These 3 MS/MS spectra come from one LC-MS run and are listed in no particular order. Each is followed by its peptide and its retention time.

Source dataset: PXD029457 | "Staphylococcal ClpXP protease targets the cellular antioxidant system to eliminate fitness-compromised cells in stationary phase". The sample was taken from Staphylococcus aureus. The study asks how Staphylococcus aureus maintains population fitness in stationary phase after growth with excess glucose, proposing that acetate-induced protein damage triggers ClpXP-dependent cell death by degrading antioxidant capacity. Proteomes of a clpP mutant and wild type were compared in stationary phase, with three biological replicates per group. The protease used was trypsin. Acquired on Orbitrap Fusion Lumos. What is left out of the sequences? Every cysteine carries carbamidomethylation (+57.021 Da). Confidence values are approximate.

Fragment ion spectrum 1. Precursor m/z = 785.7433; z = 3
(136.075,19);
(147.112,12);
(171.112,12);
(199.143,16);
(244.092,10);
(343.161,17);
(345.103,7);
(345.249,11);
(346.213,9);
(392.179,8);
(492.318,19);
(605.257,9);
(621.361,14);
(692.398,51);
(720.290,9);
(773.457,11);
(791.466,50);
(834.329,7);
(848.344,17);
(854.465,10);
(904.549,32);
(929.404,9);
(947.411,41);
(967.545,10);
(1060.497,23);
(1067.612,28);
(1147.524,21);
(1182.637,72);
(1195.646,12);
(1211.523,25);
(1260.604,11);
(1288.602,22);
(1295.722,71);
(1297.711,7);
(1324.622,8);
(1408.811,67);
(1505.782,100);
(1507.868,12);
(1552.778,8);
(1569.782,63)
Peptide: LGGDDFDQVIIDYLVAEFK[+70.0419]K
Confidence: 90%
Explained peaks: 147.11 is y1+, 345.25 is y2+, 492.32 is y3+, 621.36 is y4+, 692.40 is y5+, 791.47 is y6+, 904.55 is y7+, 1067.61 is y8+, 1182.64 is y9+, 1295.72 is y10+, 1408.81 is y11+, 1507.87 is y12+, 171.11 is b2+, 343.16 is b4+, 605.26 is b6+, 720.29 is b7+, 848.34 is b8+, 947.41 is b9+, 1060.50 is b10+, 1288.60 is b12+, 773.46 is y6-H2O+, 929.40 is b9-H2O+, 1260.60 is a12+, 244.09 is int DQ, 345.10 is int GGDD, 346.21 is int FK[+70.0419], 392.18 is int IDY, 136.08 is immonium Y
Recorded at 134.7 min

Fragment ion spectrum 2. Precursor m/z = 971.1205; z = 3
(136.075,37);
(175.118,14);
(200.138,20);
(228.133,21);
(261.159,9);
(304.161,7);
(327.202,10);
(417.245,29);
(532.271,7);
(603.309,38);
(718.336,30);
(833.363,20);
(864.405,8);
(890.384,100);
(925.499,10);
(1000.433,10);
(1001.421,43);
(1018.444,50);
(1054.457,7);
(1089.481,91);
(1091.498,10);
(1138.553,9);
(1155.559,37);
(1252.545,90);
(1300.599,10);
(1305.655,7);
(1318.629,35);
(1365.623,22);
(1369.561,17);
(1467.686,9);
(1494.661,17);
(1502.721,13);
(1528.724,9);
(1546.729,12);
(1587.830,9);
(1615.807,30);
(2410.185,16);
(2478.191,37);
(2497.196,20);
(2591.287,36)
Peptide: NIVGTVQNVDDYVEIYAQGDDADIER
Confidence: 90%
Explained peaks: 175.12 is y1+, 304.16 is y2+, 417.25 is y3+, 532.27 is y4+, 603.31 is y5+, 718.34 is y6+, 833.36 is y7+, 890.38 is y8+, 1018.44 is y9+, 1089.48 is y10+, 1252.55 is y11+, 1365.62 is y12+, 1494.66 is y13+, 228.13 is b2+, 327.20 is b3+, 925.50 is b9+, 1155.56 is b11+, 1318.63 is b12+, 1546.73 is b14+, 1000.43 is y9-H2O+, 1001.42 is y9-NH3+, 1300.60 is b12-H2O+, 1528.72 is b14-H2O+, 200.14 is a2+, 136.08 is immonium Y
Recorded at 118.3 min

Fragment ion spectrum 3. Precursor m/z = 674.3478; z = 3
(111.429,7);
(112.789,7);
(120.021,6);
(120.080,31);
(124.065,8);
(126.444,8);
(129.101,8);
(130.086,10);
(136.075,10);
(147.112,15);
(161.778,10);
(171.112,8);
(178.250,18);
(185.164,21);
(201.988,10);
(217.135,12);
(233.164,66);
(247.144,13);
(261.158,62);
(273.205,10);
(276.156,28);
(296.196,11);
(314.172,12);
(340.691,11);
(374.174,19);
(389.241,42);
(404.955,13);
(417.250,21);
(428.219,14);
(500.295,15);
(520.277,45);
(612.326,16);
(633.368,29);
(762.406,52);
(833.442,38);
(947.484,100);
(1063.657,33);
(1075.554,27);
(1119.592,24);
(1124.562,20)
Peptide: IFVGLTDEAQNAEIMIEK
Confidence: 99%
Explained peaks: 147.11 is y1+, 276.16 is y2+, 389.24 is y3+, 520.28 is y4+, 633.37 is y5+, 762.41 is y6+, 833.44 is y7+, 947.48 is y8+, 1075.55 is y9+, 261.16 is b2+, 417.25 is b4+, 129.10 is y1-H2O+, 130.09 is y1-NH3+, 233.16 is a2+, 171.11 is int GL, 247.14 is int FV, 314.17 is int AEI, 374.17 is int EIM, 120.08 is immonium F
Recorded at 109.7 min